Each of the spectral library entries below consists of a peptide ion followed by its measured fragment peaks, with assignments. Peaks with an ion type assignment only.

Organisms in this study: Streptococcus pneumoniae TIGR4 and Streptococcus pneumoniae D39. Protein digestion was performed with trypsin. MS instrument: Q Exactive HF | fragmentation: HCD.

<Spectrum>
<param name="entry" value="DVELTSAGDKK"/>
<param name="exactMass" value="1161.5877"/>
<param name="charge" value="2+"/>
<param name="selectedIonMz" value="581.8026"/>
<peak_mz>84.081 86.096 102.055 129.102 147.113 187.108 215.101 215.139 229.117 275.208 344.142 447.257 465.748 466.250 518.287 605.331 706.373 819.453 930.495 948.498</peak_mz>
<rel>8 4 7 19 6 100 42 6 5 21 24 6 4 4 7 18 30 12 6 10</rel>
<assignment>"Imm-K-NH3" "Imm-L/I" "Imm-E" "y1-H2O" "y1" "a2" "b2" "LT internal" "VE internal" "y2" "b3" "y4" "y9-H2O 2+" "y9-H2O 2+ 13C" "y5" "y6" "y7" "y8" "y9-H2O" "y9"</assignment>
</Spectrum>
How sure: confident